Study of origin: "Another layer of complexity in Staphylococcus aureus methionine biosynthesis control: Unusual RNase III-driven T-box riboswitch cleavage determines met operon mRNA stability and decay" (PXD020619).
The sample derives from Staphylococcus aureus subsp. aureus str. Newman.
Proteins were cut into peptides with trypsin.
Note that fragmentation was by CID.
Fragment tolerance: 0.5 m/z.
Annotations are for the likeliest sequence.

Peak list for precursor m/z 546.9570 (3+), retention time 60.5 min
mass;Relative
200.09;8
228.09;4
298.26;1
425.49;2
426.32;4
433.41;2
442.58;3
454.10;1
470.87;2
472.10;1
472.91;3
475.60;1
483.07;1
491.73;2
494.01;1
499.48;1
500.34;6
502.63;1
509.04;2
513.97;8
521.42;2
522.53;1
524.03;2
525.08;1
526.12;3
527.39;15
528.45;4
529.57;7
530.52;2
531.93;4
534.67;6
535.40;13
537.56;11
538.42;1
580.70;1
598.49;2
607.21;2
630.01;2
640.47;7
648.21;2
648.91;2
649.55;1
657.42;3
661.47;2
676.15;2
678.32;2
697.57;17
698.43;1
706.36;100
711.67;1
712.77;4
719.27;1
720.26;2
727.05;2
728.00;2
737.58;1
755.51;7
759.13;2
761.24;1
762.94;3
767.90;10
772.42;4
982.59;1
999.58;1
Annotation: 426.32 y3, 527.39 y4, 640.47 y5, 755.51 y6, 706.36 y11++, 762.94 y12++, 228.09 b2, 500.34 b8++, 697.57 y11-H2O++, 598.49 b10-H2O++, 200.09 a2, 528.45 y4 isotope
Sequences that fit:
1. NIDK(+8.01)YNQDLTQIR(+10.01) (firm)
Mods: a heavy SILAC label on K4 and a heavy SILAC label on R13
Elemental formula: C57[13C]12H113N15[15N]6O24
Calculated mass: 1637.8492 Da
Precursor mass error: -0.0 ppm
Matched intensity: 56%
Cleavages seen: 6 of 12
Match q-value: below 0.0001
Protein's organism: Staphylococcus aureus
Order not shown by the fragments: D3-Q7, Q11-R13